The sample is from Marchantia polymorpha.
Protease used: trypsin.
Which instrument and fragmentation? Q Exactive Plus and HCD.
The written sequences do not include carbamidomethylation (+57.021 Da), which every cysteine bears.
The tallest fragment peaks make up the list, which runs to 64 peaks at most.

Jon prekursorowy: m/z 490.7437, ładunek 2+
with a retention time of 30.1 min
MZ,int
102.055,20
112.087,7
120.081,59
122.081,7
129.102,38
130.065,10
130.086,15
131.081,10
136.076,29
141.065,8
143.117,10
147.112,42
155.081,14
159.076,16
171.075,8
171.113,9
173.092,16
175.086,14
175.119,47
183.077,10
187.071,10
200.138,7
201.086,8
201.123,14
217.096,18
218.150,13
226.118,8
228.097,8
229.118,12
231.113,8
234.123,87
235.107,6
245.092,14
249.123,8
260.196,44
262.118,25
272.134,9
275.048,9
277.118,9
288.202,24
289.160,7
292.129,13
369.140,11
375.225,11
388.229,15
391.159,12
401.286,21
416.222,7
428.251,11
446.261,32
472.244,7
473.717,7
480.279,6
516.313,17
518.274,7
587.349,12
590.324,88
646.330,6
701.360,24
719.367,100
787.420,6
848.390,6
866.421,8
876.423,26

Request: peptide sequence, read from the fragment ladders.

A precursor at m/z 490.7437 with charge 2+ means a neutral mass of 979.473 Da.

y-ion ladder, read starting at the C-terminus, from H2O plus a proton (19.018):
y1 175.119: +156.101 = R
y2 289.160: +114.041 = N
y3 388.229: +99.069 = V
y5 590.324: +202.095 = a gap consistent with A + M, or T + T
y6 719.367: +129.043 = E
From the final y ion to the whole peptide (MH+): 261.11 = a gap consistent with F + N

b ladder from the N-terminus, baseline proton = 1.007:
b2 262.118: +261.111 = a gap consistent with F + N
b3 391.159: +129.041 = E

So far the sequence reads {261.111}E{202.095}VNR, with masses in place of the unread parts.

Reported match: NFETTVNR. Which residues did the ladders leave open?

- NF: calculated 261.111, observed 261.111
- TT: calculated 202.095, observed 202.095
Total: 979.472 Da calculated, 979.473 Da from the precursor.

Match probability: 99%
Annotated peaks:
102.055,imm(E)
112.087,imm(R-17)
120.081,imm(F)
175.119,y1
201.123,TV internal
234.123,a2
245.092,b2-17
249.123,FE-28 internal
262.118,b2
272.134,y2-17
277.118,FE internal
289.160,y2
388.229,y3
391.159,b3
472.244,y4-17
590.324,y5
701.360,y6-18
719.367,y6